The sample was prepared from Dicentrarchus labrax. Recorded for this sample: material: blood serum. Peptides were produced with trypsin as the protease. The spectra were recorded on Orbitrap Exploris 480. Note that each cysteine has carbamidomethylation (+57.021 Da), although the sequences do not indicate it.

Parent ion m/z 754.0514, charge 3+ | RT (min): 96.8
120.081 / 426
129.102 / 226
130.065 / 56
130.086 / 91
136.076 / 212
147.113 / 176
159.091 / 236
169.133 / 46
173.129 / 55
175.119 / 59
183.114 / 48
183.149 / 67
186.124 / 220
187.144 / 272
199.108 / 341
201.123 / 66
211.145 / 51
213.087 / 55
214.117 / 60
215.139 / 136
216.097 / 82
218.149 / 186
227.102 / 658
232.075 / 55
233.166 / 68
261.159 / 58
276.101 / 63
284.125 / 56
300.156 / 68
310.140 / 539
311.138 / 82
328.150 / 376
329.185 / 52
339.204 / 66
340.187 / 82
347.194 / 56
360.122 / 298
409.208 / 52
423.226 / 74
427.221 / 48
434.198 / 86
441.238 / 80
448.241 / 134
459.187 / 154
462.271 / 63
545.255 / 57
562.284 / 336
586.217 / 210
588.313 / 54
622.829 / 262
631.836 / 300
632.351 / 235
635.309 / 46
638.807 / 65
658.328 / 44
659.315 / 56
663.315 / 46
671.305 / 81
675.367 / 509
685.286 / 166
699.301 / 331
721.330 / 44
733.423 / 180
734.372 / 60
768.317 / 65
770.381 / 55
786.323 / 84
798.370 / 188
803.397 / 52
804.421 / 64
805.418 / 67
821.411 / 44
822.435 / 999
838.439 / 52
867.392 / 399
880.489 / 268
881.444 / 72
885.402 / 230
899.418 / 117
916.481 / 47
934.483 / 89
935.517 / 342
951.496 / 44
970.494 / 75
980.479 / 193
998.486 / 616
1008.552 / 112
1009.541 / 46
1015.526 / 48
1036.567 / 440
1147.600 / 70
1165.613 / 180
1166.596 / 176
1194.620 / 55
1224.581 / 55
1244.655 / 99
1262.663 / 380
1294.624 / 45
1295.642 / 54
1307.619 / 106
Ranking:
#1 VPDM[+15.9949]PEISLPETLFLNTEAK | high
Mods: oxidation on M4
Elemental formula: C101H162N22O34S
Monoisotopic mass: 2259.1345 Da
Precursor mass error: -0.9 ppm
Explained intensity: 75%
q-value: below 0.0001
Protein: Vitellogenin domain-containing protein (apobb.1, A0A8C4GX89)
Residues: 1218-1237
Residues whose order the peaks leave open: V1-M4, P5-E6
Peak identities: y7 = 822.435 | int PE = 227.102 | b9 = 998.486 | int PET-H2O = 310.140 | y6 = 675.367 | y9 = 1036.567 | imm F = 120.081 | b8-H2O = 867.392 | y11 = 1262.663 | int PET = 328.150 | y8 = 935.517 | int PE-CO = 199.108 | y5 = 562.284 | int PDM[+15.9949]PEI = 699.301 | y11(2+) = 631.836 | int PDM[+15.9949] = 360.122 | int TL-CO = 187.144 | y11-H2O(2+) = 622.829 | b8 = 885.402 | y1-H2O = 129.102 | int PDM[+15.9949]PE = 586.217 | b9-H2O = 980.479 | b7 = 798.370 | y2 = 218.149 | y10 = 1165.613 | y1 = 147.113 | b6 = 685.286 | b4 = 459.187 | int TL = 215.139 | y4 = 448.241 | b12-H2O = 1307.619 | y11-H2O = 1244.655 | y1-NH3 = 130.086 | b9-CH4SO = 934.483 | int PEI = 340.187 | int NT = 216.097 | int LPET = 441.238 | a9 = 970.494 | y10-H2O = 1147.600 | int LF-CO = 233.166 | int LP-CO = 183.149 | y2-NH3 = 201.123 | y7-H2O = 804.421 | b7-CH4SO = 734.372 | int LF = 261.159 | y5-NH3 = 545.255 | y3 = 347.194 | int PD = 213.087 | b11 = 1224.581 | y3-H2O = 329.185 | int LP = 211.145 | int PEIS = 427.221 | a2 = 169.133